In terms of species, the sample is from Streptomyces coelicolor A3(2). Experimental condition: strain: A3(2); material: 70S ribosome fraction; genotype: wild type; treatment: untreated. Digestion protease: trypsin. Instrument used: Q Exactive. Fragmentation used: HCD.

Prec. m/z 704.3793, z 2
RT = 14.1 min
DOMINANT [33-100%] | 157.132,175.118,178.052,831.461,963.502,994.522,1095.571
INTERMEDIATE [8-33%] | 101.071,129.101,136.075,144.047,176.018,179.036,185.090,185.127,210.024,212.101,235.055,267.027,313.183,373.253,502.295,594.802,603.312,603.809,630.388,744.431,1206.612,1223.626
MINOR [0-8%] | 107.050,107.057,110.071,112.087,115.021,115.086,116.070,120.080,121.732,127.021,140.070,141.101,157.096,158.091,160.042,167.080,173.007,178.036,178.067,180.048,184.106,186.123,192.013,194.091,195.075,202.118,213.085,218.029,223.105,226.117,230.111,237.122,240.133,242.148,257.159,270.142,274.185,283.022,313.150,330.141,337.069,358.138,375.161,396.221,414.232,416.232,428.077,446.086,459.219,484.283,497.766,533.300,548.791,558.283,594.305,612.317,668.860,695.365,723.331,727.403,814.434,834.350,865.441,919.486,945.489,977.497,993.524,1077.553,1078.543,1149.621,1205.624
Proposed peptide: AIQTYSNKEVVR (0.99)
PTMs: none
Formula: C61H102N18O20
Calculated mass: 1406.7518 Da
Precursor error: -5.5 ppm
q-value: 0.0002
Protein match: Conserved hypothetical membrane protein (SCO3967, Q93J39)
Location: 143-154
Organism: Streptomyces coelicolor
Neutral mass: 1406.744 Da
Ion assignments: {"immonium Q": 101.071, "immonium R-NH3": 112.087, "immonium Y": 136.075, "a_2": 157.132, "y_1-NH3": 158.091, "y_1": 175.118, "b_2": 185.127, "internal QT-CO": 202.118, "internal QT-H2O": 212.101, "internal QT": 230.111, "internal IQ": 242.148, "y_2-NH3": 257.159, "y_2": 274.185, "b_3": 313.183, "y_3": 373.253, "b_4-H2O": 396.221, "b_4": 414.232, "y_7++": 416.232, "internal SNKE": 459.219, "y_4-H2O": 484.283, "y_8++": 497.766, "y_4": 502.295, "y_10-H2O++": 603.312, "y_10-NH3++": 603.809, "y_10++": 612.317, "y_5": 630.388, "y_11++": 668.860, "y_6-NH3": 727.403, "y_6": 744.431, "y_7-NH3": 814.434, "y_7": 831.461, "y_8-NH3": 977.497, "y_8": 994.522, "y_9-H2O": 1077.553, "y_9-NH3": 1078.543, "y_9": 1095.571, "y_10-H2O": 1205.624, "y_10-NH3": 1206.612, "y_10": 1223.626}